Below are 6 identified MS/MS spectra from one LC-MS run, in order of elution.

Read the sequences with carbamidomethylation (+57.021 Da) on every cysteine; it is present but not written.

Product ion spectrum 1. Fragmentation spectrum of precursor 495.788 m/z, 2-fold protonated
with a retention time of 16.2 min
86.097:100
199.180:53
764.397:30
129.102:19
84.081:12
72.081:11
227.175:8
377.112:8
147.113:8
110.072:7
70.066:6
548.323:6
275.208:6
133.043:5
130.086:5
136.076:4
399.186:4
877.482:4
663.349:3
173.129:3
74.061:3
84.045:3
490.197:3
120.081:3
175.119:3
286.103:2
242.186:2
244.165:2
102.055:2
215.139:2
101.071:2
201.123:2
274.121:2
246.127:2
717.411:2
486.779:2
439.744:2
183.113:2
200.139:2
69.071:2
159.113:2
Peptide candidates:
  LITDCLKK: high
Molecular formula: C43H79N11O13S; Calculated mass: 989.5580 Da; Residues whose order the peaks leave open: C5-L6
Peaks accounted for:
86.097:100 [immonium L/I]
199.180:53 [a2]
764.397:30 [y6]
129.102:19 [y1-H2O]
84.081:12 [immonium K-NH3]
72.081:11 [unknown]
227.175:8 [b2]
377.112:8 [int(TDC)]
147.113:8 [y1]
110.072:7 [unknown]
70.066:6 [unknown]
548.323:6 [y4]
275.208:6 [y2]
133.043:5 [immonium C(cam)]
130.086:5 [y1-NH3]
136.076:4 [unknown]
399.186:4 [unknown]
877.482:4 [y7]
663.349:3 [y5]
173.129:3 [unknown]
74.061:3 [immonium T]
84.045:3 [unknown]
490.197:3 [int(ITDC)]
120.081:3 [unknown]
175.119:3 [unknown]
286.103:2 [unknown]
242.186:2 [int(LK)]
244.165:2 [unknown]
102.055:2 [unknown]
215.139:2 [int(IT)]
101.071:2 [unknown]
201.123:2 [unknown]
274.121:2 [int(CL)]
246.127:2 [int(CL-CO)]
717.411:2 [unknown]
486.779:2 [parent-H2O²⁺]
439.744:2 [unknown]
183.113:2 [unknown]
200.139:2 [unknown]
69.071:2 [unknown]
159.113:2 [unknown]

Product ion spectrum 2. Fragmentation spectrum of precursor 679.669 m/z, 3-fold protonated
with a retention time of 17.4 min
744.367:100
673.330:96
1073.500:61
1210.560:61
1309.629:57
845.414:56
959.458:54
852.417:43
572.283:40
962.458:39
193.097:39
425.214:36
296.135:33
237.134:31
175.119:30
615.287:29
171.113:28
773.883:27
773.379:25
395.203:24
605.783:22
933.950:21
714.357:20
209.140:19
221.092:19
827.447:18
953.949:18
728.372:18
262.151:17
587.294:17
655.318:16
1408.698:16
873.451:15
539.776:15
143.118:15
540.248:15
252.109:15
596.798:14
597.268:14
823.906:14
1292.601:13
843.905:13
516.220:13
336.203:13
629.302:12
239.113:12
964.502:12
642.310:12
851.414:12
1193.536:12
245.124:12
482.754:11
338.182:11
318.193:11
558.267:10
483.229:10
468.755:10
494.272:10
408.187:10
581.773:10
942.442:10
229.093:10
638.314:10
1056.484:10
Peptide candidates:
  IGYGTHVVHNNTATFYSR: high
Molecular formula: C91H133N27O27; Calculated mass: 2035.9864 Da; Residues whose order the peaks leave open: none
Peaks accounted for:
744.367:100 [y6]
673.330:96 [y5]
1073.500:61 [y9]
1210.560:61 [y10]
1309.629:57 [y11]
845.414:56 [y7]
959.458:54 [y8]
852.417:43 [y15²⁺]
572.283:40 [y4]
962.458:39 [y17²⁺]
193.097:39 [int(GY-CO)]
425.214:36 [y3]
296.135:33 [int(GTH)]
237.134:31 [int(HV)]
175.119:30 [y1]
615.287:29 [unknown]
171.113:28 [b2]
773.883:27 [y13²⁺+i]
773.379:25 [y13²⁺]
395.203:24 [int(GTHV)]
605.783:22 [y10²⁺]
933.950:21 [y16²⁺]
714.357:20 [unknown]
209.140:19 [int(HV-CO)]
221.092:19 [int(GY)]
827.447:18 [b8]
953.949:18 [y17-NH3²⁺]
728.372:18 [b7]
262.151:17 [y2]
587.294:17 [unknown]
655.318:16 [y11²⁺]
1408.698:16 [y12]
873.451:15 [unknown]
539.776:15 [b10²⁺]
143.118:15 [a2]
540.248:15 [unknown]
252.109:15 [int(HN)]
596.798:14 [b11²⁺]
597.268:14 [y10-NH3²⁺]
823.906:14 [y14²⁺]
1292.601:13 [y11-NH3]
843.905:13 [y15-NH3²⁺]
516.220:13 [unknown]
336.203:13 [int(HVV)]
629.302:12 [b6]
239.113:12 [int(TH)]
964.502:12 [b9]
642.310:12 [unknown]
851.414:12 [unknown]
1193.536:12 [y10-NH3]
245.124:12 [y2-NH3]
482.754:11 [b9²⁺]
338.182:11 [int(THV)]
318.193:11 [unknown]
558.267:10 [unknown]
483.229:10 [unknown]
468.755:10 [unknown]
494.272:10 [unknown]
408.187:10 [y3-NH3]
581.773:10 [unknown]
942.442:10 [unknown]
229.093:10 [int(NN)]
638.314:10 [b12-H2O²⁺]
1056.484:10 [unknown]

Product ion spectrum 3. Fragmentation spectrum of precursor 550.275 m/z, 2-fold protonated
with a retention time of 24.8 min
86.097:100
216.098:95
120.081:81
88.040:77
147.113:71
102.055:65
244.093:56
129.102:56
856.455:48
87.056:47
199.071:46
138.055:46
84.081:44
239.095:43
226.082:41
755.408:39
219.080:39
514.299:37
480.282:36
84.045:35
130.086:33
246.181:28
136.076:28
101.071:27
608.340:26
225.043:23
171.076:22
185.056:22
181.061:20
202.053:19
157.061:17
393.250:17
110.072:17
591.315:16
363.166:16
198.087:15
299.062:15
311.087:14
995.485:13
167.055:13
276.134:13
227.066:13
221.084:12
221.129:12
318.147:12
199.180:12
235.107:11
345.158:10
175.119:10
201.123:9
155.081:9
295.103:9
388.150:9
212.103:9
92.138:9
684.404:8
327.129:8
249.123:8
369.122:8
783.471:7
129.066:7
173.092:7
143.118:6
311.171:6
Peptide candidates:
  NETFQSFVK: high
Molecular formula: C50H74N12O16; Calculated mass: 1098.5346 Da; Residues whose order the peaks leave open: N1-E2
Peaks accounted for:
86.097:100 [unknown]
216.098:95 [a2]
120.081:81 [immonium F]
88.040:77 [unknown]
147.113:71 [y1]
102.055:65 [immonium E]
244.093:56 [b2]
129.102:56 [y1-H2O]
856.455:48 [y7]
87.056:47 [a1]
199.071:46 [unknown]
138.055:46 [unknown]
84.081:44 [immonium K-NH3]
239.095:43 [unknown]
226.082:41 [b2-H2O]
755.408:39 [y6]
219.080:39 [unknown]
514.299:37 [unknown]
480.282:36 [y4]
84.045:35 [immonium E-H2O]
130.086:33 [y1-NH3]
246.181:28 [y2]
136.076:28 [unknown]
101.071:27 [immonium Q]
608.340:26 [y5]
225.043:23 [unknown]
171.076:22 [unknown]
185.056:22 [unknown]
181.061:20 [unknown]
202.053:19 [unknown]
157.061:17 [unknown]
393.250:17 [y3]
110.072:17 [unknown]
591.315:16 [y5-NH3]
363.166:16 [int(FQS)]
198.087:15 [unknown]
299.062:15 [unknown]
311.087:14 [unknown]
995.485:13 [unknown]
167.055:13 [unknown]
276.134:13 [unknown]
227.066:13 [b2-NH3]
221.084:12 [unknown]
221.129:12 [unknown]
318.147:12 [unknown]
199.180:12 [unknown]
235.107:11 [unknown]
345.158:10 [int(FQS-H2O)]
175.119:10 [unknown]
201.123:9 [unknown]
155.081:9 [unknown]
295.103:9 [unknown]
388.150:9 [unknown]
212.103:9 [unknown]
92.138:9 [unknown]
684.404:8 [unknown]
327.129:8 [b3-H2O]
249.123:8 [unknown]
369.122:8 [unknown]
783.471:7 [unknown]
129.066:7 [unknown]
173.092:7 [unknown]
143.118:6 [unknown]
311.171:6 [unknown]

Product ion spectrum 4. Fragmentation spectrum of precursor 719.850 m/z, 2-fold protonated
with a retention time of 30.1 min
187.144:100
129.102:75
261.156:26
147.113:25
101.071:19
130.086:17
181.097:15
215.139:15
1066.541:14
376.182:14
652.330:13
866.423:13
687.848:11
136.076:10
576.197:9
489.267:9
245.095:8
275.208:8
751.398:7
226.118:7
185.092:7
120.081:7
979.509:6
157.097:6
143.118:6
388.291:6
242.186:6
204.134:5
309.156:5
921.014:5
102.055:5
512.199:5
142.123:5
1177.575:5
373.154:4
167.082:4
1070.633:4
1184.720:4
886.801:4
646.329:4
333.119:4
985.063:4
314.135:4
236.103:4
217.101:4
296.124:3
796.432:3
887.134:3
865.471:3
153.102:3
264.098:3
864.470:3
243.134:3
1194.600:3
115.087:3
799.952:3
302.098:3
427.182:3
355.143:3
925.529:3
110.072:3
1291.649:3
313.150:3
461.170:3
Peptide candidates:
  M[Oxidation]PQSIDVYLDGGK: high
Molecular formula: C62H99N15O22S; Calculated mass: 1437.6810 Da; Residues whose order the peaks leave open: none
Peaks accounted for:
187.144:100 [unknown]
129.102:75 [y1-H2O]
261.156:26 [y3]
147.113:25 [y1]
101.071:19 [immonium Q]
130.086:17 [y1-NH3]
181.097:15 [b2-CH4SO]
215.139:15 [unknown]
1066.541:14 [y10]
376.182:14 [y4]
652.330:13 [y6]
866.423:13 [y8]
687.848:11 [parent-CH4SO²⁺]
136.076:10 [immonium Y]
576.197:9 [unknown]
489.267:9 [y5]
245.095:8 [b2]
275.208:8 [unknown]
751.398:7 [y7]
226.118:7 [unknown]
185.092:7 [unknown]
120.081:7 [unknown]
979.509:6 [y9]
157.097:6 [unknown]
143.118:6 [unknown]
388.291:6 [unknown]
242.186:6 [unknown]
204.134:5 [y2]
309.156:5 [b3-CH4SO]
921.014:5 [unknown]
102.055:5 [unknown]
512.199:5 [unknown]
142.123:5 [unknown]
1177.575:5 [y11-NH3]
373.154:4 [b3]
167.082:4 [unknown]
1070.633:4 [unknown]
1184.720:4 [unknown]
886.801:4 [unknown]
646.329:4 [y12²⁺]
333.119:4 [unknown]
985.063:4 [unknown]
314.135:4 [unknown]
236.103:4 [unknown]
217.101:4 [a2]
296.124:3 [unknown]
796.432:3 [unknown]
887.134:3 [unknown]
865.471:3 [unknown]
153.102:3 [unknown]
264.098:3 [unknown]
864.470:3 [unknown]
243.134:3 [unknown]
1194.600:3 [y11]
115.087:3 [unknown]
799.952:3 [unknown]
302.098:3 [unknown]
427.182:3 [unknown]
355.143:3 [b3-H2O]
925.529:3 [unknown]
110.072:3 [unknown]
1291.649:3 [y12]
313.150:3 [int(PQS)]
461.170:3 [unknown]

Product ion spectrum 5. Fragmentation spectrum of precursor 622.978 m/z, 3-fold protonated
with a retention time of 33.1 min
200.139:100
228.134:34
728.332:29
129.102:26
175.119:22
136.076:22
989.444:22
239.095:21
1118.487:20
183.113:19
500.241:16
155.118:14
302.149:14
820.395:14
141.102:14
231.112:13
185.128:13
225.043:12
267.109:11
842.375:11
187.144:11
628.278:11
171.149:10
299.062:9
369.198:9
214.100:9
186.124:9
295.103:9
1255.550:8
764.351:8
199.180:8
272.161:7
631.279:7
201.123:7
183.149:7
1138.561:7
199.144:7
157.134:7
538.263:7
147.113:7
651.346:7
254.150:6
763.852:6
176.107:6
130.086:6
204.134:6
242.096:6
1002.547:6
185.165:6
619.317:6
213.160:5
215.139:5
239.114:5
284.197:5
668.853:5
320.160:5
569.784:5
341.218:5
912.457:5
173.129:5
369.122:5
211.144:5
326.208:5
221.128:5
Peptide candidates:
  NIIASLHEFNPMMGHR: high
Molecular formula: C81H127N25O22S2; Calculated mass: 1865.9029 Da; Residues whose order the peaks leave open: N1-I2, A4-L6, G14-H15
Peaks accounted for:
200.139:100 [a2]
228.134:34 [b2]
728.332:29 [y6]
129.102:26 [unknown]
175.119:22 [y1]
136.076:22 [unknown]
989.444:22 [y8]
239.095:21 [unknown]
1118.487:20 [y9]
183.113:19 [int(SL-H2O)]
500.241:16 [y4]
155.118:14 [unknown]
302.149:14 [unknown]
820.395:14 [y14²⁺]
141.102:14 [unknown]
231.112:13 [unknown]
185.128:13 [int(IA)]
225.043:12 [unknown]
267.109:11 [int(HE)]
842.375:11 [y7]
187.144:11 [unknown]
628.278:11 [y10²⁺]
171.149:10 [unknown]
299.062:9 [unknown]
369.198:9 [y3]
214.100:9 [unknown]
186.124:9 [unknown]
295.103:9 [unknown]
1255.550:8 [y10]
764.351:8 [y13²⁺+i]
199.180:8 [unknown]
272.161:7 [int(IAS)]
631.279:7 [y5]
201.123:7 [int(SL)]
183.149:7 [unknown]
1138.561:7 [unknown]
199.144:7 [unknown]
157.134:7 [int(IA-CO)]
538.263:7 [unknown]
147.113:7 [unknown]
651.346:7 [unknown]
254.150:6 [int(IAS-H2O)]
763.852:6 [y13²⁺]
176.107:6 [unknown]
130.086:6 [unknown]
204.134:6 [unknown]
242.096:6 [unknown]
1002.547:6 [unknown]
185.165:6 [unknown]
619.317:6 [unknown]
213.160:5 [unknown]
215.139:5 [unknown]
239.114:5 [int(HE-CO)]
284.197:5 [unknown]
668.853:5 [unknown]
320.160:5 [unknown]
569.784:5 [unknown]
341.218:5 [b3]
912.457:5 [unknown]
173.129:5 [int(SL-CO)]
369.122:5 [unknown]
211.144:5 [unknown]
326.208:5 [unknown]
221.128:5 [unknown]

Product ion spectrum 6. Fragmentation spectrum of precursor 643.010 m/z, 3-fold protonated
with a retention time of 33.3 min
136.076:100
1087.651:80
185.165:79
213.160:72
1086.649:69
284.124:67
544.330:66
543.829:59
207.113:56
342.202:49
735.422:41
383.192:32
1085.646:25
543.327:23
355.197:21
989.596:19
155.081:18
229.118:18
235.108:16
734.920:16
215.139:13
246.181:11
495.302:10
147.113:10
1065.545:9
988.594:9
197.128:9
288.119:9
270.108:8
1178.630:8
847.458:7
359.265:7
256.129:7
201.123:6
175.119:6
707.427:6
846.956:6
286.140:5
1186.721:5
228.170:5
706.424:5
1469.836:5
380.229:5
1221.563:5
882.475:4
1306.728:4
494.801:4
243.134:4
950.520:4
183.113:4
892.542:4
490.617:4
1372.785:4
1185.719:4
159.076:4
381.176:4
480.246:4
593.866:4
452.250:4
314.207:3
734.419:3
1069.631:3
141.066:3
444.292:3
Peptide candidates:
  YAGTEVKLDGEEYIIVK: high
Molecular formula: C88H139N19O29; Calculated mass: 1925.9986 Da; Residues whose order the peaks leave open: G3-V6, G10-I14
Peaks accounted for:
136.076:100 [immonium Y]
1087.651:80 [unknown]
185.165:79 [unknown]
213.160:72 [unknown]
1086.649:69 [unknown]
284.124:67 [unknown]
544.330:66 [unknown]
543.829:59 [unknown]
207.113:56 [a2]
342.202:49 [unknown]
735.422:41 [unknown]
383.192:32 [unknown]
1085.646:25 [unknown]
543.327:23 [unknown]
355.197:21 [unknown]
989.596:19 [unknown]
155.081:18 [unknown]
229.118:18 [unknown]
235.108:16 [b2]
734.920:16 [unknown]
215.139:13 [unknown]
246.181:11 [y2]
495.302:10 [unknown]
147.113:10 [y1]
1065.545:9 [y9]
988.594:9 [unknown]
197.128:9 [unknown]
288.119:9 [int(GTE)]
270.108:8 [int(GTE-H2O)]
1178.630:8 [y10]
847.458:7 [y15²⁺+i]
359.265:7 [y3]
256.129:7 [unknown]
201.123:6 [unknown]
175.119:6 [unknown]
707.427:6 [unknown]
846.956:6 [y15²⁺]
286.140:5 [int(LDG)]
1186.721:5 [unknown]
228.170:5 [y2-H2O]
706.424:5 [unknown]
1469.836:5 [unknown]
380.229:5 [unknown]
1221.563:5 [unknown]
882.475:4 [y16²⁺]
1306.728:4 [y11]
494.801:4 [unknown]
243.134:4 [unknown]
950.520:4 [y8]
183.113:4 [unknown]
892.542:4 [unknown]
490.617:4 [unknown]
1372.785:4 [unknown]
1185.719:4 [unknown]
159.076:4 [unknown]
381.176:4 [unknown]
480.246:4 [b9-H2O²⁺]
593.866:4 [unknown]
452.250:4 [unknown]
314.207:3 [unknown]
734.419:3 [unknown]
1069.631:3 [unknown]
141.066:3 [unknown]
444.292:3 [unknown]

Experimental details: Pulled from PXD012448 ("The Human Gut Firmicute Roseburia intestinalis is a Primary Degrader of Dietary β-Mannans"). The sample under study is from Roseburia intestinalis L1-82. Conditions of this sample: strain: L1-82; genome: PRJNA30005; medium: YCFA with 0.5% acetylated galactoglucomannan; time: mid-exponential phase. The protease here was trypsin. Run on Q Exactive, fragmented with HCD.